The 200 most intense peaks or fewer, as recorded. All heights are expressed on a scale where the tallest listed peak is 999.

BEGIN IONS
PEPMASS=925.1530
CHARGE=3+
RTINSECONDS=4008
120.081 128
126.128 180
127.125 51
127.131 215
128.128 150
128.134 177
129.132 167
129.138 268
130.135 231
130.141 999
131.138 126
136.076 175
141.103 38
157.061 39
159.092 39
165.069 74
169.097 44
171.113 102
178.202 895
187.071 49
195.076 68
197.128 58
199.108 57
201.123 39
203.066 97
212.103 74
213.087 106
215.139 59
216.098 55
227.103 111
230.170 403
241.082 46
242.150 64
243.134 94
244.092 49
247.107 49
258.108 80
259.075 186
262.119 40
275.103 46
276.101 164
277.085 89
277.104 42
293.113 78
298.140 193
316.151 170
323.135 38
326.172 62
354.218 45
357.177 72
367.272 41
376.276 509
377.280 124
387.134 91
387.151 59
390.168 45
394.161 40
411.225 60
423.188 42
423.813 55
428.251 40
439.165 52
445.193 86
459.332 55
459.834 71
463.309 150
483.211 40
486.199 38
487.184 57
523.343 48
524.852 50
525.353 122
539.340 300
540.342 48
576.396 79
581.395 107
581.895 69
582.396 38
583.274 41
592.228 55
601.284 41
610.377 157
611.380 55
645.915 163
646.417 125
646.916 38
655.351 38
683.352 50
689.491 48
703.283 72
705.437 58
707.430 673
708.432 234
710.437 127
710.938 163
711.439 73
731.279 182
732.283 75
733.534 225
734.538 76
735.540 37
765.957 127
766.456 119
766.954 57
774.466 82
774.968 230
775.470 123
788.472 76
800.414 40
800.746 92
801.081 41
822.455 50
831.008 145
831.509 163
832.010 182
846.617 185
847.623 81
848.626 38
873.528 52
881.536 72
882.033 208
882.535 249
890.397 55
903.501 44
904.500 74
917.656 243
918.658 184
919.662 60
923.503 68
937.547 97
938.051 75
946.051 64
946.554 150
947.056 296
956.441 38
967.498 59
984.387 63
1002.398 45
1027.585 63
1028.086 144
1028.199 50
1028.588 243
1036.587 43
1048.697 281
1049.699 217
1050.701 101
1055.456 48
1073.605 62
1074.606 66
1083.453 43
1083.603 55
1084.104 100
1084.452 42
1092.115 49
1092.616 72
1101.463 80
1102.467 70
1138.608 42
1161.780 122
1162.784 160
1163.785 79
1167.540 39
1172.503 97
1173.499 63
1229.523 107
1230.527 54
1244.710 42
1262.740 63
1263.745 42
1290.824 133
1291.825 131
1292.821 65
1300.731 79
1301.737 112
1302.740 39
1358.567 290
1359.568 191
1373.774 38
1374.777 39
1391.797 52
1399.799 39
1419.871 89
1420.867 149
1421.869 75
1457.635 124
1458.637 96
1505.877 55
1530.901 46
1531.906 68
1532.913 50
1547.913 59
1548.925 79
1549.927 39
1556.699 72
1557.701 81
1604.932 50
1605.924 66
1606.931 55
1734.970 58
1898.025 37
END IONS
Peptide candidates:
1) SDLEM[Oxidation]QYETLQEELMALK[TMT6plex]K[TMT6plex] (high)
PTMs: oxidation on M5, a TMT 6/10/11-plex tag on K18 and a TMT 6/10/11-plex tag on K19
Chemical formula: C115[13C]8H203N25[15N]2O40S2
Theoretical neutral mass: 2772.4331 Da
Matched intensity: 48%
Bonds covered: 17 of 18
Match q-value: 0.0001
Source protein: Keratin, type I cytoskeletal 9 (KRT9, P35527)
Residues the ladder does not order: S1-D2
Peak assignments:
ion	m/z
reporter	126.128
reporter	127.125
reporter	127.131
reporter	128.128
reporter	128.134
reporter	129.132
reporter	129.138
reporter	130.135
reporter	130.141
reporter	131.138
imm. Y	136.076
b2	203.066
tag ion	230.170
b3-18	298.140
b3	316.151
y2(2+)	367.272
y1	376.276
y1+i	377.280
internal QEE	387.151
internal LEM[Oxidation]	390.168
internal YET	394.161
y3(2+)	423.813
internal M[Oxidation]QY	439.165
b4	445.193
y4(2+)	459.332
y5(2+)	524.852
y6(2+)	581.395
y6(2+)+i	581.895
y6(2+)+2i	582.396
b5	592.228
y7(2+)	645.915
y7(2+)+i	646.417
y7(2+)+2i	646.916
y8(2+)	710.437
y8(2+)+i	710.938
y8(2+)+2i	711.439
y2	733.534
y2+i	734.538
y2+2i	735.540
y9-17(2+)	765.957
y9-17(2+)+i	766.456
y9-17(2+)+2i	766.954
y9(2+)	774.466
y10(2+)	831.008
y10(2+)+i	831.509
y10(2+)+2i	832.010
y3	846.617
y3+i	847.623
y3+2i	848.626
y11(2+)	881.536
y4	917.656
y4+i	918.658
y4+2i	919.662
y12-17(2+)	937.547
y12-17(2+)+i	938.051
y12(2+)	946.051
y13(2+)	1027.585
y13(2+)+i	1028.086
y13(2+)+2i	1028.588
y5	1048.697
y5+i	1049.699
y5+2i	1050.701
y6	1161.780
y6+i	1162.784
y6+2i	1163.785
y7	1290.824
y7+i	1291.825
y7+2i	1292.821
y8	1419.871
y8+i	1420.867
y8+2i	1421.869
y9-17	1530.901
y9-17+i	1531.906
y9-17+2i	1532.913
y9	1547.913
y9+i	1548.925
y9+2i	1549.927

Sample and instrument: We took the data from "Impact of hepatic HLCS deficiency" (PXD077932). Biological source: Mus musculus. The sample: run type: fraction series; material: liver; genotype: Hlcs floxed; time: 24 h fasted; tmt mix: eGFP-injected control and iCre-injected Hlcs liver knockout; fraction: 2. The protein sample was treated with trypsin for digestion. Acquisition: HCD on Orbitrap Fusion Lumos.